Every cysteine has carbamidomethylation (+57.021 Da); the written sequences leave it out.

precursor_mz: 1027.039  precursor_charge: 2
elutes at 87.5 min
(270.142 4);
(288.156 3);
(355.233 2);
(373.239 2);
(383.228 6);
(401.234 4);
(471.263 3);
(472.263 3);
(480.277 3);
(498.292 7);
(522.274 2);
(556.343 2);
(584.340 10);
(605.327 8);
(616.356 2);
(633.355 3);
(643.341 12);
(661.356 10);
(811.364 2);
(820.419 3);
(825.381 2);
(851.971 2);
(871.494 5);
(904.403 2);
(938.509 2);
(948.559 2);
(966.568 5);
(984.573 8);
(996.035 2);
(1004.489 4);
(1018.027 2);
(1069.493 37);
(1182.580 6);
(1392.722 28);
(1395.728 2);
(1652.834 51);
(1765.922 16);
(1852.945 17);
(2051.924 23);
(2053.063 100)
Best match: TVSLPYPIIPFSSETVM[Oxidation]R
Assignment confidence: confident, 99%
Could also be: none found
Modified residues: oxidation on M17; Observed mass: 2052.063 Da; Order not fixed by the main ion series: T1-V2, P7-I8, P10-F11, S12-E14, T15-R18
Peak identities:
* 270.142 = b(3)-H2O
* 288.156 = b(3)
* 383.228 = b(4)-H2O
* 401.234 = b(4)
* 471.263 = internal LPYP
* 480.277 = b(5)-H2O
* 498.292 = b(5)
* 522.274 = y(4)
* 643.341 = b(6)-H2O
* 661.356 = b(6)
* 825.381 = y(7)
* 871.494 = b(8)
* 966.568 = b(9)-H2O
* 984.573 = b(9)
* 1018.027 = precursor-H2O(2+)
* 1069.493 = y(9)
* 1182.580 = y(10)
* 1392.722 = y(12)
* 1652.834 = y(14)
* 1765.922 = y(15)
* 1852.945 = y(16)
* 2053.063 = precursor

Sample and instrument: Digest: trypsin. The instrument was timsTOF Pro.